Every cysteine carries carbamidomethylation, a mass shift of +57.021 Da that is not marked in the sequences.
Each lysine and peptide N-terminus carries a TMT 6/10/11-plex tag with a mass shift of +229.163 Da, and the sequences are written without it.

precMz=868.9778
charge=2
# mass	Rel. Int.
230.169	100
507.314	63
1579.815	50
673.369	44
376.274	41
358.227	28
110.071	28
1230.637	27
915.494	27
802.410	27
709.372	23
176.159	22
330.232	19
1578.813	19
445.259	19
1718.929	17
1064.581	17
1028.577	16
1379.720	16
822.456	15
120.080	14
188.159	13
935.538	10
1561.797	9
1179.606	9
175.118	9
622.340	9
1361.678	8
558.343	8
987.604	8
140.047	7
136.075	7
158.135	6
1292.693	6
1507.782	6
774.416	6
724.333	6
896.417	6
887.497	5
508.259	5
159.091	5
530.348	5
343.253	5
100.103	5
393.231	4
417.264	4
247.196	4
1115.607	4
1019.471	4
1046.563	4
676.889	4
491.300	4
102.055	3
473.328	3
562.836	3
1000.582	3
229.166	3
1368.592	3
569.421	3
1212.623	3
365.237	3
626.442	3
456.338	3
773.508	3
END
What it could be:
1) QSLDELLSDMK (almost certain, 99%)
Molecular formula: C69[13C]8H131N15[15N]2O25S
Monoisotopic mass: 1735.9432 Da
Bond coverage: 10 of 10
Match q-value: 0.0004
Taxon: Nematostella vectensis
Identified fragments: 376.274 (y1) | 507.314 (y2) | 622.340 (y3) | 709.372 (y4) | 822.456 (y5) | 935.538 (y6) | 1064.581 (y7) | 1179.606 (y8) | 1292.693 (y9) | 1379.720 (y10) | 358.227 (b1) | 445.259 (b2) | 558.343 (b3) | 673.369 (b4) | 802.410 (b5) | 915.494 (b6) | 1028.577 (b7) | 1115.607 (b8) | 1230.637 (b9) | 1361.678 (b10) | 1046.563 (y7-H2O) | 1212.623 (b9-H2O) | 330.232 (a1) | 417.264 (a2) | 530.348 (a3) | 774.416 (a5) | 887.497 (a6) | 1000.582 (a7) | 102.055 (E immonium) | 230.169 (tag ion)

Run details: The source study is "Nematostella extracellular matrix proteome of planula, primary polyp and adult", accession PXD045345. Origin (species): Nematostella vectensis. The protease used was trypsin. Mass spectrometer used: Q Exactive.